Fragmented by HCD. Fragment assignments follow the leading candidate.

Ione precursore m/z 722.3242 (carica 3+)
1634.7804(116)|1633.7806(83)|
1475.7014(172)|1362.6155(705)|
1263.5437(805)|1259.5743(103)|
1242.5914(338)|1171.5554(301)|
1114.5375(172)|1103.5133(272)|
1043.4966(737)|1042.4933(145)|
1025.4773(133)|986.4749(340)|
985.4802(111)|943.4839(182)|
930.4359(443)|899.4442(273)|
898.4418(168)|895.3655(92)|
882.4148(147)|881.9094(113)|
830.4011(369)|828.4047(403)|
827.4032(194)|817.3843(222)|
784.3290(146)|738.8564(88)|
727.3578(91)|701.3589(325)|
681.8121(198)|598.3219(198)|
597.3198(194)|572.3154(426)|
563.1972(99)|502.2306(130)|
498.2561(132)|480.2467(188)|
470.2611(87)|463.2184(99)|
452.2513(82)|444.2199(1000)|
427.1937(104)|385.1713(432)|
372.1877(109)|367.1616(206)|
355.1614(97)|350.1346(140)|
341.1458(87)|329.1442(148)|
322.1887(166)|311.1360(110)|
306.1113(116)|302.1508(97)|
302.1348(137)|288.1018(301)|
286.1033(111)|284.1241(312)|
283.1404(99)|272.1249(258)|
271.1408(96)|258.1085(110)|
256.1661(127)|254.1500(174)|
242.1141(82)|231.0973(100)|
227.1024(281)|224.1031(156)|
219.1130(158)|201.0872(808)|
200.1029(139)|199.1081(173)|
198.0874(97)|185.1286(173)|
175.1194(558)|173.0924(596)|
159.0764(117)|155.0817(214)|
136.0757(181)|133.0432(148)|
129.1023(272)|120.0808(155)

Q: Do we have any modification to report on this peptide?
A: Yes. Modification(s): oxidation on M3, carbamidomethylation on C10 and carbamidomethylation on C11.

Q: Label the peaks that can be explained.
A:
y1: 175.1194
y4: 444.2199
y5: 572.3154
y6: 701.3589
y7: 830.4011
y8: 943.4839
y9: 1103.5133
y10: 1263.5437
y11: 1362.6155
y11^2: 681.8121
y12: 1475.7014
y14: 1633.7806
y14^2: 817.3843
y15^2: 881.9094
y16^2: 930.4359
b2: 159.0764
b3: 306.1113
y4-NH3: 427.1937
b3-CH4SO: 242.1141
b3-H2O: 288.1018
internal PEG: 284.1241
internal PEGT: 385.1713
internal PEGTI: 498.2561
internal C(+57.02)C(+57.02)LE: 563.1972
imm C(cam): 133.0432
y15^2 13C: 882.4148
y14 13C: 1634.7804

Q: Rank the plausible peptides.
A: GTM(+15.99)PEGTIVC(+57.02)C(+57.02)LEEKPGDR (prob. 0.99)